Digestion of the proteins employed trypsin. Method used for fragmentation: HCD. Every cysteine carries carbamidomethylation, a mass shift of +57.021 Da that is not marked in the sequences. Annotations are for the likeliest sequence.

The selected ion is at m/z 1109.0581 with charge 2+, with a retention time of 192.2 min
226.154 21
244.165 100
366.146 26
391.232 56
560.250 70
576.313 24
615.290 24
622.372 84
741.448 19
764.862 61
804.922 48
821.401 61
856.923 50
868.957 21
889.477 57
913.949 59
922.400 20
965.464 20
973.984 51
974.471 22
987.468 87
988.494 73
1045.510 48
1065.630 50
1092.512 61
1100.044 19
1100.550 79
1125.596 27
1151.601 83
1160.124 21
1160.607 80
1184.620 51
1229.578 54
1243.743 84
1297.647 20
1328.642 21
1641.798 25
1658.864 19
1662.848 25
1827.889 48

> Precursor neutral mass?
Subtract 1.00728 from the m/z and multiply the result by 2: 2216.102 Da.

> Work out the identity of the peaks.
{"y2 +PK": 244.165, "y3 +F": 391.232, "y5 +AN": 576.313, "y8 +AEL": 889.477, "y10 +HV": 1125.596, "b5": 560.250, "b8 +QSF": 922.400, "b10 +GI": 1092.512, "b11 +H": 1229.578, "b11++": 615.290, "b12 +V": 1328.642, "b14++ +AE": 764.862, "b15 +L": 1641.798, "b15++": 821.401, "b16++ +A": 856.923, "b17++ +N": 913.949, "b18++ +F": 987.468, "y2-H2O": 226.154, "precursor-H2O++": 1100.044, "precursor-NH3++": 1100.550}

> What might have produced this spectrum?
{"KGVCDQSFGIHVAELANFPK": "confident, 99%"}